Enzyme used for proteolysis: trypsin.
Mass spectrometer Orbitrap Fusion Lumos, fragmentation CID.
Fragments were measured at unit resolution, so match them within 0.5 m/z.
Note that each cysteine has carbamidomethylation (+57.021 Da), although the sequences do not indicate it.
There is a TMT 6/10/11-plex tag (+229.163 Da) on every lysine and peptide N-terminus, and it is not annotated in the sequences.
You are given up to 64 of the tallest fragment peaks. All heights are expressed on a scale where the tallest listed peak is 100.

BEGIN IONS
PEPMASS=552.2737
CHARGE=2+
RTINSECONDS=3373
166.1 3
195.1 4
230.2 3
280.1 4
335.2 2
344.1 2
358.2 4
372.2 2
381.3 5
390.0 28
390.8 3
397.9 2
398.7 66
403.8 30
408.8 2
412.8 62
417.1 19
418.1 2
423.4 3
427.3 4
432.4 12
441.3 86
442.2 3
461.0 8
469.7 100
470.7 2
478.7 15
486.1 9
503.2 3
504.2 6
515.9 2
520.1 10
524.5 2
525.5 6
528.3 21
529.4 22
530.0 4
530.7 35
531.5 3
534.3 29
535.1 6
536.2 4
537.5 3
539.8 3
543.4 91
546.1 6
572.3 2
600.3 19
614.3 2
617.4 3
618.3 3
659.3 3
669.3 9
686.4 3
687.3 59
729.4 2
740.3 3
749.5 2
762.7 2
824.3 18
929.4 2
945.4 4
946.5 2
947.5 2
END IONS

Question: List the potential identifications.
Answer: QQNSHGGF (very strong, 99%)

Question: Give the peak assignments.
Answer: 469.7 b7²⁺, 543.4 prec-H2O²⁺, 441.3 b6²⁺, 412.8 b5²⁺, 687.3 b4, 403.8 b5-H2O²⁺, 417.1 y4, 600.3 b3, 824.3 b5, 669.3 b4-H2O, 486.1 b2 or y5-H2O, 504.2 y5, 358.2 b1, 280.1 y3, 166.1 y1, 572.3 a3, 418.1 y4 M+1

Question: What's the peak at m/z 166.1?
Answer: The peak at m/z 166.1 comes from y1, that is, the last residue (F), charge 1+.

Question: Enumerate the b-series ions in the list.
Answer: b1, b3, b4, b5, b6 and b7.